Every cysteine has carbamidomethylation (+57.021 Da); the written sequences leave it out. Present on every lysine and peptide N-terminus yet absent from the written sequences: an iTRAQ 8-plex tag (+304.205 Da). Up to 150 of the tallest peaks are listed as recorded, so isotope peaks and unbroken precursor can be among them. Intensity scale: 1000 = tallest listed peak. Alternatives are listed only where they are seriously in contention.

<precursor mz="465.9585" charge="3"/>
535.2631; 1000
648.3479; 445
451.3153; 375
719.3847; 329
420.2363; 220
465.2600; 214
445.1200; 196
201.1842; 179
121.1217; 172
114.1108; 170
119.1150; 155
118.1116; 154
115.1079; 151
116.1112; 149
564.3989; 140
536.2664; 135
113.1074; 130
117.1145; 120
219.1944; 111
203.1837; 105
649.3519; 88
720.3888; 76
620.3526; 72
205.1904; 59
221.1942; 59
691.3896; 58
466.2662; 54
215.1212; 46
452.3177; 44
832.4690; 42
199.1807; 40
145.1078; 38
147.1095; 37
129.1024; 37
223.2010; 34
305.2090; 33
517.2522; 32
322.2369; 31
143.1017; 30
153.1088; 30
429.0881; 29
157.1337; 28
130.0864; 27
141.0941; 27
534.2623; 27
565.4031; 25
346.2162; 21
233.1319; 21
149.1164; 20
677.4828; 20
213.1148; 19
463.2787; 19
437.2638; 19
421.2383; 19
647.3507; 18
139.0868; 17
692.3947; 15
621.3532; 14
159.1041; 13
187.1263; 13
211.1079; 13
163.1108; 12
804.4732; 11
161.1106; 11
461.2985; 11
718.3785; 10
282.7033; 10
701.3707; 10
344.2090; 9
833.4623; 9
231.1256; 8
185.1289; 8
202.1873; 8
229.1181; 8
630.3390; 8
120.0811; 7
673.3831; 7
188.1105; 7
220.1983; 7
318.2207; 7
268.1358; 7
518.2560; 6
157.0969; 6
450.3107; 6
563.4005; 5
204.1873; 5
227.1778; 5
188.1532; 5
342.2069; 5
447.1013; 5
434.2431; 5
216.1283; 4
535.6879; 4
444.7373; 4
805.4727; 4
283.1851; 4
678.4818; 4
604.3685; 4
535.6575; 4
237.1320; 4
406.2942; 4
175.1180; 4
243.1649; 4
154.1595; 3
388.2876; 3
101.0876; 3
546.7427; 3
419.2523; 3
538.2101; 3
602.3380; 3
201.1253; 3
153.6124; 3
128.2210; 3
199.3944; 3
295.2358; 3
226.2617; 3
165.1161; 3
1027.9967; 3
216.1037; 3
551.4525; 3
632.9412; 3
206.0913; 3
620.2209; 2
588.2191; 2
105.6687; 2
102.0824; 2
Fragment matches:
mz,ion
451.3153,y1
564.3989,y2
282.7033,y2²⁺
677.4828,y3
420.2363,b1
535.2631,b2
648.3479,b3
719.3847,b4
832.4690,b5
517.2522,b2-H2O
630.3390,b3-H2O
701.3707,b4-H2O
620.3526,a3
691.3896,a4
804.4732,a5
157.1337,int. LA-CO
185.1289,int. LA
199.1807,int. LL-CO
201.1253,int. DL-CO
227.1778,int. LL
229.1181,int. DL
305.2090,tag ion
113.1074,reporter ion
114.1108,reporter ion
115.1079,reporter ion
116.1112,reporter ion
117.1145,reporter ion
118.1116,reporter ion
119.1150,reporter ion
121.1217,reporter ion
421.2383,b1 iso1
452.3177,y1 iso1
518.2560,b2-H2O iso1
536.2664,b2 iso1
565.4031,y2 iso1
621.3532,a3 iso1
649.3519,b3 iso1
678.4818,y3 iso1
692.3947,a4 iso1
720.3888,b4 iso1
805.4727,a5 iso1
833.4623,b5 iso1
First choice: DDLALLK
Match probability: 50%
Other contenders: DDIALLK (confidence 50%)
These differ only by I and L, which have the same mass.

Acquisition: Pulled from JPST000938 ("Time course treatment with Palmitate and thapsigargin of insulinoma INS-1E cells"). The biological source of the sample is Rattus rattus. Recorded for this sample: material: INS-1E insulinoma cells; strain: INS-1E. Protein digestion was performed with trypsin. Fragmentation: HCD; instrument: LTQ Orbitrap Velos.